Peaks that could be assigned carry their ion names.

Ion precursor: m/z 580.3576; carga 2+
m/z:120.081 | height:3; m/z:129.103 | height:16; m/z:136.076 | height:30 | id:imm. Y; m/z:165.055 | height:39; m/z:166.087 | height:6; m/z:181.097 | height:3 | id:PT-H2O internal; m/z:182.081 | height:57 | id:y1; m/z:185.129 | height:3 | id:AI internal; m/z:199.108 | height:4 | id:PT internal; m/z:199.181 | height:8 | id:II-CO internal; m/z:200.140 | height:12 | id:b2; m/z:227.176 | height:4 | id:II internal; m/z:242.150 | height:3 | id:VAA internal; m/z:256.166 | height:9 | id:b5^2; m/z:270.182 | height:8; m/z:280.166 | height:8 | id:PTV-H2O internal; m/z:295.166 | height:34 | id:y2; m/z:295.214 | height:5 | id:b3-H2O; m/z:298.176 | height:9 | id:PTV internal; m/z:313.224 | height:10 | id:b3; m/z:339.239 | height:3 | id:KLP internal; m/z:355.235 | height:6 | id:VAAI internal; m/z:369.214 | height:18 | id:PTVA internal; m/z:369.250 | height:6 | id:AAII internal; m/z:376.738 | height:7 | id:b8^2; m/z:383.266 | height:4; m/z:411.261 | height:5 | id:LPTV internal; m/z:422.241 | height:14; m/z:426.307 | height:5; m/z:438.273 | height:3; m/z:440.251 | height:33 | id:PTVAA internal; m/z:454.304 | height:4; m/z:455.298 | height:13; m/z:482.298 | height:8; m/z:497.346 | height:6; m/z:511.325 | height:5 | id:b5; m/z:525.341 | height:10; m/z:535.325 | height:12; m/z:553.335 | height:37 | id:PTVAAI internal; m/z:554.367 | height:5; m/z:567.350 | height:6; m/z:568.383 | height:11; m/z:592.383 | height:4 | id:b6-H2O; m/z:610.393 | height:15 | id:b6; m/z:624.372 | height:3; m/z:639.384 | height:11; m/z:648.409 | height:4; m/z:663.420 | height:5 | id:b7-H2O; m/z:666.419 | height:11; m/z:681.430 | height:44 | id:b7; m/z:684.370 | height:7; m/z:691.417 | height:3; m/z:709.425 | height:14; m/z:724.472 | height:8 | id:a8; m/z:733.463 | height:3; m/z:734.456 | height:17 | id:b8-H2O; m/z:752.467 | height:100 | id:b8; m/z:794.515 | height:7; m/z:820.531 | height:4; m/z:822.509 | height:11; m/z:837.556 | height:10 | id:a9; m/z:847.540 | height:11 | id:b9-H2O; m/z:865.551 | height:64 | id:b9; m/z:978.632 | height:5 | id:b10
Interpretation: AKLPTVAAIIY (0.99)
Modified residues: none
Precursor error: -0.5 ppm
Share of listed intensity explained: 71%
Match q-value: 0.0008
Taxon: Caenorhabditis elegans
Observed mass: 1158.701 Da
Order not shown by the fragments: A1-K2, P4-T5

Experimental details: Sample organism: Caenorhabditis elegans. The sample: strain: syp-4::ha(ie29); gfp::cosa-1(meIs8); genotype: HA-tagged SYP-4, GFP-tagged COSA-1; material: meiotic nuclei from germline; time: young adult (48 hours after L1); medium: peptone-enriched nematode growth medium with E. coli OP50; treatment: bait: anti-HA antibody (SYP-4::HA); extract: anti-HA immunoprecipitation, in-gel digestion. Proteins were subjected to digestion with chymotrypsin.